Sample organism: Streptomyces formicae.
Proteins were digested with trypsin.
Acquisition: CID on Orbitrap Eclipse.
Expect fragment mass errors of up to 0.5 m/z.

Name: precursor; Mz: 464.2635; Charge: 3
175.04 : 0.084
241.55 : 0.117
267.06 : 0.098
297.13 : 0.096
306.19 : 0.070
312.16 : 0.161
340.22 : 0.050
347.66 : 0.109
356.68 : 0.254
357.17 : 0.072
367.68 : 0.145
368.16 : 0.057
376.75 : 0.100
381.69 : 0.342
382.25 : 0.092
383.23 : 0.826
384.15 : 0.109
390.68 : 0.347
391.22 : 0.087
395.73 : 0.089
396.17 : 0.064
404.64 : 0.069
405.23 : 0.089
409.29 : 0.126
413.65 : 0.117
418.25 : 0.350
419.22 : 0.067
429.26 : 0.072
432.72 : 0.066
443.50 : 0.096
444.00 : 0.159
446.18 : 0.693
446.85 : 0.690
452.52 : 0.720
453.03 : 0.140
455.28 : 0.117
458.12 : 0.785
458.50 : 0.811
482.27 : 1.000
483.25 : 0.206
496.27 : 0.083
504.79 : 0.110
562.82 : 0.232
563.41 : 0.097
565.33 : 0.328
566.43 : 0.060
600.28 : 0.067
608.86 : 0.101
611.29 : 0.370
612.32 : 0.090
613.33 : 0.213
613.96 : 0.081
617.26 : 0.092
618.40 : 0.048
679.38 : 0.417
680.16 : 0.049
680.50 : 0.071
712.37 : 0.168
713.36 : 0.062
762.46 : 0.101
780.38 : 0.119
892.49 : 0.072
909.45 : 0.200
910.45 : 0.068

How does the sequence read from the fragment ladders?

Neutral precursor mass: 1389.769 Da, from m/z 464.2635 at charge 3+.

The y series is read from the C-terminus and starts from water plus a proton (19.018):
y1 175.04: +156.02 = R
y2 312.16: +137.12 = H
y3 383.23: +71.07 = A
y4 482.27: +99.04 = V
y5 611.29: +129.02 = E
y6 712.37: +101.08 = T
How far from the last y ion to MH+? 678.41 = an unread stretch

Stepping through the b ions from the N-terminus, beginning from a proton (1.007):
b1 418.25: +417.24 = L/I with the terminal +304.21
b2 565.33: +147.08 = F
b3 679.38: +114.05 = N
b4 780.38: +101.00 = T
b5 909.45: +129.07 = E

The peptide assignment is (+304.21)-LFNTEVAHR, for which the calculated mass is 1389.769 Da. Caveat: nothing in these steps tells L from I.

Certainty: very high, 99%
What each peak is: y1 (175.04); y2 (312.16); y3 (383.23); y4 (482.27); y4++ (241.55); y5 (611.29); y5++ (306.19); y6 (712.37); y6++ (356.68); y7++ (413.65); b1 (418.25); b2 (565.33); b3 (679.38); b3++ (340.22); b4 (780.38); b4++ (390.68); b5 (909.45); b5++ (455.28); b6++ (504.79); b8++ (608.86); y6-H2O++ (347.66); y7-H2O++ (404.64); b4-H2O (762.46); b4-H2O++ (381.69); b5-NH3 (892.49); b5-H2O++ (446.18); p-H2O+++ (458.50); y3 iso1 (384.15); b1 iso1 (419.22); y4 iso1 (483.25); b2 iso1 (566.43); y5 iso1 (612.32); y6 iso1 (713.36); b5 iso1 (910.45)